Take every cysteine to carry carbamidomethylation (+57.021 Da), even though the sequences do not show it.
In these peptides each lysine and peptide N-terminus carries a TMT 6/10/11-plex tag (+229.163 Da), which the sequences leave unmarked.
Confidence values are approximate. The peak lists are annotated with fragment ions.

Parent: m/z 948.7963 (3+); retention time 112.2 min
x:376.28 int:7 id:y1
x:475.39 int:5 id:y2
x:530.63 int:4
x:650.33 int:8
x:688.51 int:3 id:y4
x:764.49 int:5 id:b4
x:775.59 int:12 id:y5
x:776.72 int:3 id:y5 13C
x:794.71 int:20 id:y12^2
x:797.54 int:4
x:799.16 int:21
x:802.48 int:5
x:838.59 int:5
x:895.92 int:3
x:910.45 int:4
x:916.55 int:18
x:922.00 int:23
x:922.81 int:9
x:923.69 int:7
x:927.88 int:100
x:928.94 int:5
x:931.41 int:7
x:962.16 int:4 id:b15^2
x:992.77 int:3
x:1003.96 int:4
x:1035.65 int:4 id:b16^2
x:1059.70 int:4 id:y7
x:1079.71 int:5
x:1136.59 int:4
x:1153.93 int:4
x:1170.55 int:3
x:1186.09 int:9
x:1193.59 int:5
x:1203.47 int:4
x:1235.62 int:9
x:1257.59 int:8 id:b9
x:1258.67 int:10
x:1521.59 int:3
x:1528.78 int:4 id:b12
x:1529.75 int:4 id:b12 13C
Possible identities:
1) FCNIM[Oxidation]GSSN[Deamidated]GVDQEHFSNVVK	fairly confident, 95%
Modifications: oxidation on M5 and deamidation on N9
Chemical formula: C116[13C]8H192N30[15N]2O40S2
Matched intensity: 23%
Bonds covered: 9 of 20
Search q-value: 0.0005
Source protein: Tropomodulin-3 (TMOD3, Q9NYL9)
Residues: 149-169
Measured neutral mass: 2843.367 Da

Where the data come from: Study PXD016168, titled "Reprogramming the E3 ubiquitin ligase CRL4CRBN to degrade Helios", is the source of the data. Sample organism: Homo sapiens. Proteins were proteolysed with trypsin. Measured on Orbitrap Fusion Lumos (CID). The fragment scans are low resolution (about ±0.5 m/z).